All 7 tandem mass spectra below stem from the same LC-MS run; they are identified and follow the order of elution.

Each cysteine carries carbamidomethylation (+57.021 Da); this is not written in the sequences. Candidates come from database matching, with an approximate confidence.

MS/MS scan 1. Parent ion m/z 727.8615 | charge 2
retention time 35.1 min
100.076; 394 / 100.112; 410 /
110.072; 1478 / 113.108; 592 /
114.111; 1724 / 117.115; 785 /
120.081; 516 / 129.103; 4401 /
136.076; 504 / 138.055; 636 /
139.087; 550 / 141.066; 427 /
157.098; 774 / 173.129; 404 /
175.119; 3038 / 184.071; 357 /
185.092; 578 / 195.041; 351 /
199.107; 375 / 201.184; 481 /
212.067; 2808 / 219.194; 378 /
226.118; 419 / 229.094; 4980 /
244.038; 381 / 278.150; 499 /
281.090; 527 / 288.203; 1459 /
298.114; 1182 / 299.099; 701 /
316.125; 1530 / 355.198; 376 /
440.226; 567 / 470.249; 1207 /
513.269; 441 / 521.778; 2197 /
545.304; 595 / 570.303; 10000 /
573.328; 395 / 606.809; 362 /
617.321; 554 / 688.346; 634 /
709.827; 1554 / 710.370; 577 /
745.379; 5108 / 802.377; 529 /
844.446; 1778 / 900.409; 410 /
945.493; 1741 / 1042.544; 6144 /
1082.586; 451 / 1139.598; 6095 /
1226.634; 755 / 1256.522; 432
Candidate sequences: {"NNSPPTVGAFGHTR": "99%"}
Error: +1.5 ppm | Neutral mass: 1453.708 Da
Assignments:
* 110.07 = imm(H)
* 120.08 = imm(F)
* 129.10 = int. VG-CO
* 157.10 = int. VG
* 175.12 = y1+
* 185.09 = int. SP
* 199.11 = int. PT
* 212.07 = b2-NH3+
* 229.09 = b2+
* 298.11 = b3-H2O+
* 299.10 = b3-NH3+
* 316.13 = b3+
* 355.20 = int. PTVG
* 470.25 = y4+
* 513.27 = y10-NH3++
* 521.78 = y10++
* 570.30 = y11++
* 617.32 = y5+
* 688.35 = y6+
* 745.38 = y7+
* 844.45 = y8+
* 945.49 = y9+
* 1042.54 = y10+
* 1139.60 = y11+
* 1226.63 = y12+

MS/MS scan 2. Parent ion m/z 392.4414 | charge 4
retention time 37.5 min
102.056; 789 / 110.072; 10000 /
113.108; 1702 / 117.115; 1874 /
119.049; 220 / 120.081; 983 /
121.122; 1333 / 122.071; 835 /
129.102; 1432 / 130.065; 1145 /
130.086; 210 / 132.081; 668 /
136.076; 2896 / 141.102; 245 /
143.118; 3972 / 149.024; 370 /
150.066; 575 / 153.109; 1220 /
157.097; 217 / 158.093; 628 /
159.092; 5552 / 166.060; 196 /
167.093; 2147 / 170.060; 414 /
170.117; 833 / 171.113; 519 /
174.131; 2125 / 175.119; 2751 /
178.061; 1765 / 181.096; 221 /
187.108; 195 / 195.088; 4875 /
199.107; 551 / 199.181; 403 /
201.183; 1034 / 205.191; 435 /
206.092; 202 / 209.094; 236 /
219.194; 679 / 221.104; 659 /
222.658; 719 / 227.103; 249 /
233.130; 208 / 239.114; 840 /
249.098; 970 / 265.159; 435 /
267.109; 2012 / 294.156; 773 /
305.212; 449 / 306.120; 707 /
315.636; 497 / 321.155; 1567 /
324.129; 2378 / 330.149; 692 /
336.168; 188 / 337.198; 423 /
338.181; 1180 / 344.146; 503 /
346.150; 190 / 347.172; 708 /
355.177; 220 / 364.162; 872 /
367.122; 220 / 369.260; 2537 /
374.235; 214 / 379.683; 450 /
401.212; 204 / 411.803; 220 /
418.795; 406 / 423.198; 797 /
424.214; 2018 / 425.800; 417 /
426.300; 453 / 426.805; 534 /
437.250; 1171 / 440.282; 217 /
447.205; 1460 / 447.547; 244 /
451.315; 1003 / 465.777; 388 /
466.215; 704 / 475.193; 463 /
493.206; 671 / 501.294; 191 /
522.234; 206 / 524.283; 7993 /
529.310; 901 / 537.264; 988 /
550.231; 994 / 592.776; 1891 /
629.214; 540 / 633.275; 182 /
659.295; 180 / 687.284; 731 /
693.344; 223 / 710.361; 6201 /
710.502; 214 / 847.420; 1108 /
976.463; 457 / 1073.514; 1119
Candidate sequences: {"AVGHEPEHWSVYR": "99%"}
Error: -0.7 ppm | Neutral mass: 1565.736 Da
Assignments:
* 102.06 = imm(E)
* 110.07 = imm(H)
* 129.10 = int. VG-CO
* 136.08 = imm(Y)
* 143.12 = a2+
* 157.10 = int. VG
* 158.09 = y1-NH3+
* 159.09 = imm(W)
* 167.09 = int. GH-CO
* 171.11 = b2+
* 175.12 = y1+
* 187.11 = int. SV
* 195.09 = int. GH
* 199.11 = int. EP-CO
* 209.09 = int. EP-H2O
* 227.10 = int. EP
* 239.11 = int. HE-CO
* 249.10 = int. HE-H2O
* 267.11 = int. HE
* 294.16 = int. VGH
* 306.12 = int. GHE-H2O
* 321.16 = y2-NH3+
* 324.13 = int. GHE
* 338.18 = y2+
* 346.15 = int. HEP-H2O
* 347.17 = y5-NH3++
* 364.16 = int. HEP
* 423.20 = int. VGHE
* 424.21 = y6++
* 437.25 = y3+
* 466.22 = y11+++
* 493.21 = int. HEPE
* 522.23 = b9++
* 524.28 = y4+
* 537.26 = y8++
* 592.78 = y9-H2O++
* 710.36 = y5+
* 847.42 = y6+
* 976.46 = y7+
* 1073.51 = y8+

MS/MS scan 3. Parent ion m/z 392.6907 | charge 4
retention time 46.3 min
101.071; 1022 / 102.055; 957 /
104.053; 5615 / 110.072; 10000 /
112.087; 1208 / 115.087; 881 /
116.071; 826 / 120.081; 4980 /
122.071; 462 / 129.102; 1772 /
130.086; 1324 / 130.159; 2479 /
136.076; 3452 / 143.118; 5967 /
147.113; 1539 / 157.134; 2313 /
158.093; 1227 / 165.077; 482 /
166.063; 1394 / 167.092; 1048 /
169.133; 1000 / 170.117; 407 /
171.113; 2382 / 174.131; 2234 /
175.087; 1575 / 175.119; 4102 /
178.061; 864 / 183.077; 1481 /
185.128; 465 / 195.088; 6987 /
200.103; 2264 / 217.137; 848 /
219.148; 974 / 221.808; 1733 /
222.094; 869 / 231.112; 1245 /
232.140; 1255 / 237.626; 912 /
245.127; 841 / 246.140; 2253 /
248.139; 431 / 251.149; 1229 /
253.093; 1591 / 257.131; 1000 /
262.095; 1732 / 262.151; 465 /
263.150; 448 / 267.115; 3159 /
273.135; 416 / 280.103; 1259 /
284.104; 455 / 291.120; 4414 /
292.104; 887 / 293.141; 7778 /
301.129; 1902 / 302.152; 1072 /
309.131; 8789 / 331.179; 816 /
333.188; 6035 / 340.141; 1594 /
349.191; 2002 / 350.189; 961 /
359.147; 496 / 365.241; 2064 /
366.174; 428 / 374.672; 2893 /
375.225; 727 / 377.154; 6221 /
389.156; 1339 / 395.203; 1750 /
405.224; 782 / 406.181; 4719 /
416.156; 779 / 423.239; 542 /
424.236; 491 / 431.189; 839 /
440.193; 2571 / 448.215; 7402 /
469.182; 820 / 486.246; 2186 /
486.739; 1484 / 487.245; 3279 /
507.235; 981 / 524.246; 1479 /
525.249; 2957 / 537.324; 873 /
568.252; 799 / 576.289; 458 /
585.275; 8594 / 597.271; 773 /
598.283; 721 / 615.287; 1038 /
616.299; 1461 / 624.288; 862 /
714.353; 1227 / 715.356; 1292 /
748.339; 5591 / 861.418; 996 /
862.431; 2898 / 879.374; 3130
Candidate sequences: {"GHNPLGLMYHDASR": "99%"}
Error: -1.6 ppm | Neutral mass: 1566.734 Da
Assignments:
* 104.05 = imm(M)
* 110.07 = imm(H)
* 112.09 = imm(R-NH3)
* 136.08 = imm(Y)
* 143.12 = int. LG-CO
* 158.09 = y1-NH3+
* 167.09 = a2+
* 171.11 = int. LG
* 175.12 = y1+
* 195.09 = b2+
* 245.13 = y2-NH3+
* 253.09 = int. HD
* 262.15 = y2+
* 273.14 = int. YH-CO
* 291.12 = b3-H2O+
* 292.10 = b3-NH3+
* 293.14 = y5++
* 301.13 = int. YH
* 302.15 = int. GLM
* 309.13 = b3+
* 333.19 = y3+
* 374.67 = y6++
* 389.16 = b4-NH3+
* 406.18 = b4+
* 416.16 = int. YHD
* 431.19 = y4-NH3+
* 440.19 = y7++
* 448.22 = y4+
* 525.25 = y9++
* 568.25 = y5-NH3+
* 576.29 = b6+
* 585.28 = y5+
* 748.34 = y6+
* 879.37 = y7+

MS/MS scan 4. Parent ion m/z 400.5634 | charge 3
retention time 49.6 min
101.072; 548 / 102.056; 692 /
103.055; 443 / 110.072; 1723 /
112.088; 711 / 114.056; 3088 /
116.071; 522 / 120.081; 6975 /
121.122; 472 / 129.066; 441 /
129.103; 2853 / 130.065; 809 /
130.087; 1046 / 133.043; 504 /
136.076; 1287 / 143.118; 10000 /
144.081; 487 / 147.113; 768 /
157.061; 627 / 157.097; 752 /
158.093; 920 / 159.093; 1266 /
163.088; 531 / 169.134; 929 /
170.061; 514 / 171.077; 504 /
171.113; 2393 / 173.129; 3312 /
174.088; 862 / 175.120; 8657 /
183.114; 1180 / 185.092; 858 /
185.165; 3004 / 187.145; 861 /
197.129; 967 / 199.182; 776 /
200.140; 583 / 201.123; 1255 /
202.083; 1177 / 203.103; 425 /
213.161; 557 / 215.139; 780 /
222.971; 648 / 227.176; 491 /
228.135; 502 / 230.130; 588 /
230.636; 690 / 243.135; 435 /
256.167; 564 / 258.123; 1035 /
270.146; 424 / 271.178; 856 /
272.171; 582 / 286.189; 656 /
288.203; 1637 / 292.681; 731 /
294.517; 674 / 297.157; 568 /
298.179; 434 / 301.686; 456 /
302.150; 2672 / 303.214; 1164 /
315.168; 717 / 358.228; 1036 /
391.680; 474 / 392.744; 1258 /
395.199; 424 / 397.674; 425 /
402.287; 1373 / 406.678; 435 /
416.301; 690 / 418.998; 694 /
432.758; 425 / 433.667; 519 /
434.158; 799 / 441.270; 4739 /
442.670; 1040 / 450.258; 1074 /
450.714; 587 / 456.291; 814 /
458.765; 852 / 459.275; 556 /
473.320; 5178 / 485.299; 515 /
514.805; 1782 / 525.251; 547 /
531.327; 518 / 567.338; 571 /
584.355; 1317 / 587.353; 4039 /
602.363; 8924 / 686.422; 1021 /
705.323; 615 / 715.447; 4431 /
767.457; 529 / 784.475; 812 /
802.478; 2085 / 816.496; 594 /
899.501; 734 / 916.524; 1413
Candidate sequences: {"[+42.0106]-AGLNSLEAVKR": "99%"}
Error: +1.2 ppm | Neutral mass: 1198.668 Da
Assignments:
* 102.06 = imm(E)
* 112.09 = imm(R-NH3)
* 114.06 = b1+
* 158.09 = y1-NH3+
* 171.08 = b2+
* 175.12 = y1+
* 256.17 = a3+
* 286.19 = y2-NH3+
* 292.68 = y5-H2O++
* 297.16 = int. LNS-H2O
* 301.69 = y5++
* 303.21 = y2+
* 315.17 = int. LNS
* 358.23 = y6++
* 392.74 = y7-H2O++
* 402.29 = y3+
* 450.26 = y8-NH3++
* 456.29 = y4-NH3+
* 458.77 = y8++
* 473.32 = y4+
* 584.36 = y5-H2O+
* 602.36 = y5+
* 715.45 = y6+
* 784.48 = y7-H2O+
* 802.48 = y7+
* 899.50 = y8-NH3+
* 916.52 = y8+

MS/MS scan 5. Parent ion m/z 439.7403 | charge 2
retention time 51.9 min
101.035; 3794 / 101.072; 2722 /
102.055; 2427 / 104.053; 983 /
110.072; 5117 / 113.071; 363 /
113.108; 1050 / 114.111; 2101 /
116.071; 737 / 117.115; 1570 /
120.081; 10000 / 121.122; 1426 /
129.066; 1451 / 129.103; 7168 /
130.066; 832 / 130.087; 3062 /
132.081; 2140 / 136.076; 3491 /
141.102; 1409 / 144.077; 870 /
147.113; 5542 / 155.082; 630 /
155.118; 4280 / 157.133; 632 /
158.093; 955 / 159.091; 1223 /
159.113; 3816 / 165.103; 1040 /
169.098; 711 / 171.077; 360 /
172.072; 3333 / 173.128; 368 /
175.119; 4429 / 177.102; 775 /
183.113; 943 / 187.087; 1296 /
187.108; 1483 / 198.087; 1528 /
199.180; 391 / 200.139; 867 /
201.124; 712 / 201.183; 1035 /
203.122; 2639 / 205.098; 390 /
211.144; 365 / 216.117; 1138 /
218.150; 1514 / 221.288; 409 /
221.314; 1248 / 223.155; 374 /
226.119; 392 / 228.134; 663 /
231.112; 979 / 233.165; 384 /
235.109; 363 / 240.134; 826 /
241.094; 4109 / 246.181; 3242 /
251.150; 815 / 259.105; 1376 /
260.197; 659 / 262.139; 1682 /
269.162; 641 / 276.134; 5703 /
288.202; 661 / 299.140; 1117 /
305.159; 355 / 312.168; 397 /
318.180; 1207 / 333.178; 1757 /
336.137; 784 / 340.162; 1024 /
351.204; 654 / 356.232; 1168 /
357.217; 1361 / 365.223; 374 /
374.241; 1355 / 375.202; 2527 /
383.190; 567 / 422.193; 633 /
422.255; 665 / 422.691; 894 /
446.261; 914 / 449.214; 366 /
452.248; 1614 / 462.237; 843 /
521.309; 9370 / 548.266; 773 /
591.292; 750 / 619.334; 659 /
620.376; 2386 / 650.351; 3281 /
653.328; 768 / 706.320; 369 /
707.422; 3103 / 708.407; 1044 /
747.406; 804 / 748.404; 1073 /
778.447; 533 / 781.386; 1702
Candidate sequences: {"[+43.0058]-GASVFQVK": "99%"}
Error: +0.3 ppm | Neutral mass: 877.466 Da
Assignments:
* 101.04 = b1+
* 101.07 = imm(Q)
* 120.08 = imm(F)
* 129.10 = y1-H2O+
* 130.09 = y1-NH3+
* 144.08 = a2+
* 147.11 = y1+
* 172.07 = b2+
* 231.11 = a3+
* 241.09 = b3-H2O+
* 246.18 = y2+
* 259.11 = b3+
* 340.16 = b4-H2O+
* 356.23 = y3-H2O+
* 357.22 = y3-NH3+
* 374.24 = y3+
* 375.20 = int. VFQ
* 462.24 = int. SVFQ
* 521.31 = y4+
* 620.38 = y5+
* 778.45 = y7+

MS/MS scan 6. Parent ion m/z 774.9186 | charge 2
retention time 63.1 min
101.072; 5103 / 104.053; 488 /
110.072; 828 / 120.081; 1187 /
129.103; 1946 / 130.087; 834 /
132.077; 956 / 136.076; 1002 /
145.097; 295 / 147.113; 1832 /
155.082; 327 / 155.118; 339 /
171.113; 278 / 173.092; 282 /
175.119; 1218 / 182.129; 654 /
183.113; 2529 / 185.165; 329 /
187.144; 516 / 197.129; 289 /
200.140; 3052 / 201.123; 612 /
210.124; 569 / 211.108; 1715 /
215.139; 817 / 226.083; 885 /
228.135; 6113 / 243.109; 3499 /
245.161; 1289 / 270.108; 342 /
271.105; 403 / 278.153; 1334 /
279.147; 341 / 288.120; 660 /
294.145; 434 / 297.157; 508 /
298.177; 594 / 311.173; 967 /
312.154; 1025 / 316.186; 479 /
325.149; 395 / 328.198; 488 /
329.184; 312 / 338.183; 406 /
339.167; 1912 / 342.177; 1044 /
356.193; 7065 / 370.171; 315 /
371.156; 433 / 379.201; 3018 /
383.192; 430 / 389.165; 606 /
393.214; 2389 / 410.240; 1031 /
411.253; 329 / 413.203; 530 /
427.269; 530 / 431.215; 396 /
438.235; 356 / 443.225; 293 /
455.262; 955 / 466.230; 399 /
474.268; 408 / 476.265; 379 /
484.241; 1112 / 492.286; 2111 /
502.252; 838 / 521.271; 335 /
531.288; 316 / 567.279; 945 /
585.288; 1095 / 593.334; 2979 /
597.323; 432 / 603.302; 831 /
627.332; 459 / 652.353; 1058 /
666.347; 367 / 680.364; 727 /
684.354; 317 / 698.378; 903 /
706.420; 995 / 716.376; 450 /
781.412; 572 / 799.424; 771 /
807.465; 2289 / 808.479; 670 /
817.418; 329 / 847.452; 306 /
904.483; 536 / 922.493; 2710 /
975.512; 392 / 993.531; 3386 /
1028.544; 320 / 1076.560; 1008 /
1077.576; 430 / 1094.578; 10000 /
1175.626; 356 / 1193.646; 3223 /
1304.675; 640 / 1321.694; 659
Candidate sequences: {"LNQVTADTLTLTMK": "99%"}
Error: -0.2 ppm | Neutral mass: 1547.823 Da
Assignments:
* 101.07 = imm(Q)
* 104.05 = imm(M)
* 129.10 = y1-H2O+
* 130.09 = y1-NH3+
* 145.10 = int. TA-CO
* 147.11 = y1+
* 155.08 = int. TA-H2O
* 173.09 = int. TA
* 183.11 = int. VT-H2O
* 187.14 = int. TL-CO
* 197.13 = int. TL-H2O
* 200.14 = a2+
* 201.12 = int. VT
* 210.12 = b2-H2O+
* 211.11 = b2-NH3+
* 215.14 = int. TL
* 228.14 = b2+
* 243.11 = int. NQ
* 270.11 = int. TAD-H2O
* 278.15 = y2+
* 288.12 = int. TAD
* 298.18 = int. TLT-H2O
* 311.17 = int. QVT-H2O
* 316.19 = int. TLT
* 328.20 = a3+
* 329.18 = int. QVT
* 338.18 = b3-H2O+
* 339.17 = b3-NH3+
* 342.18 = int. NQV
* 356.19 = b3+
* 379.20 = y3+
* 389.17 = int. TADT
* 427.27 = a4+
* 431.22 = int. DTLT
* 438.24 = b4-NH3+
* 443.23 = int. NQVT
* 455.26 = b4+
* 492.29 = y4+
* 593.33 = y5+
* 597.32 = y11++
* 652.35 = y12-H2O++
* 706.42 = y6+
* 807.47 = y7+
* 904.48 = y8-H2O+
* 922.49 = y8+
* 975.51 = y9-H2O+
* 993.53 = y9+
* 1076.56 = y10-H2O+
* 1094.58 = y10+
* 1175.63 = y11-H2O+
* 1193.65 = y11+
* 1304.68 = y12-NH3+
* 1321.69 = y12+

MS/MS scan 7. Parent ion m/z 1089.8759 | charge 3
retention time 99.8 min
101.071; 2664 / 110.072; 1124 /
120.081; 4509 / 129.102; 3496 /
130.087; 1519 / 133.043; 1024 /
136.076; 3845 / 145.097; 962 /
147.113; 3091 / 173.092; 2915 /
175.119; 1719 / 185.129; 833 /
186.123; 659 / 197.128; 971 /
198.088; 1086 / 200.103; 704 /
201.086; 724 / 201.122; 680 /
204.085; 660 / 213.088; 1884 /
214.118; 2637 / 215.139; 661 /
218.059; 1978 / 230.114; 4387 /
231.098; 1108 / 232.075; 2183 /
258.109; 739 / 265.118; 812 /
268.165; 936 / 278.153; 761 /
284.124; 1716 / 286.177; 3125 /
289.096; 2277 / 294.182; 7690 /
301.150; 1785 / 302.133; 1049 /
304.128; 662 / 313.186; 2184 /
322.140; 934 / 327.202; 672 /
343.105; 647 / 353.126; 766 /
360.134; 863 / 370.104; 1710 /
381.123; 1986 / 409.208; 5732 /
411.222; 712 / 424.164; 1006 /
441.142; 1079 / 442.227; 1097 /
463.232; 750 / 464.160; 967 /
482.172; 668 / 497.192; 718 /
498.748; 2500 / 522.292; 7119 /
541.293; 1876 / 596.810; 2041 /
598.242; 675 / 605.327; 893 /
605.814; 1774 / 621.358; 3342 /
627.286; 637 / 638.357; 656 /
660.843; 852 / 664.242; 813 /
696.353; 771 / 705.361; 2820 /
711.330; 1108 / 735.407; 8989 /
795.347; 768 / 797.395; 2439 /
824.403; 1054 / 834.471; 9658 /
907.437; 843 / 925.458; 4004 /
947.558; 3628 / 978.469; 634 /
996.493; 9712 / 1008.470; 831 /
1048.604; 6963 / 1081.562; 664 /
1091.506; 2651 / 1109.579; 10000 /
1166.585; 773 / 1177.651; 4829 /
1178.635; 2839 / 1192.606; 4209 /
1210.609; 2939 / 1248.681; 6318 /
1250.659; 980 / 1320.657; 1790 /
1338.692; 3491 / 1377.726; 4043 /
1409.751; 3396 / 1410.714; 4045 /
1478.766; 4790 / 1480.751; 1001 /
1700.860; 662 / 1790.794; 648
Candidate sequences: {"TALLTHCQALTQACGYTEAETIVNVLDFK": "99%"}
Error: +3.3 ppm | Neutral mass: 3266.606 Da
Assignments:
* 101.07 = imm(Q)
* 110.07 = imm(H)
* 120.08 = imm(F)
* 129.10 = y1-H2O+
* 130.09 = y1-NH3+
* 133.04 = imm(C(cam))
* 136.08 = imm(Y)
* 145.10 = a2+
* 147.11 = y1+
* 173.09 = b2+
* 185.13 = int. AL
* 186.12 = int. VN-CO
* 197.13 = int. LT-H2O
* 200.10 = int. QA
* 201.09 = int. EA
* 213.09 = int. TE-H2O
* 214.12 = int. VN
* 215.14 = int. LT
* 218.06 = int. CG
* 230.11 = int. TQ
* 231.10 = int. TE
* 232.08 = int. AC
* 265.12 = int. YT
* 268.17 = b3-H2O+
* 284.12 = int. TEA-H2O
* 286.18 = b3+
* 289.10 = int. CQ
* 294.18 = y2+
* 301.15 = int. TQA
* 302.13 = int. TEA
* 304.13 = int. GYT-H2O
* 313.19 = int. QAL
* 322.14 = int. GYT
* 327.20 = int. IVN
* 360.13 = int. CQA
* 381.12 = int. CGY
* 409.21 = y3+
* 442.23 = int. NVLD
* 463.23 = b8++
* 482.17 = int. CGYT
* 497.19 = int. HCQA
* 498.75 = b9++
* 522.29 = y4+
* 596.81 = b11-H2O++
* 605.81 = b11++
* 621.36 = y5+
* 660.84 = b12-H2O++
* 696.35 = b13-H2O++
* 705.36 = b13++
* 735.41 = y6+
* 797.40 = b7+
* 834.47 = y7+
* 907.44 = b8-H2O+
* 925.46 = b8+
* 947.56 = y8+
* 978.47 = b9-H2O+
* 996.49 = b9+
* 1048.60 = y9+
* 1109.58 = b10+
* 1177.65 = y10+
* 1192.61 = b11-H2O+
* 1210.61 = b11+
* 1248.68 = y11+
* 1320.66 = b12-H2O+
* 1338.69 = b12+
* 1377.73 = y12+
* 1478.77 = y13+

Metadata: Organism of origin: Homo sapiens. Enzyme used for proteolysis: trypsin. Fragmentation method: HCD.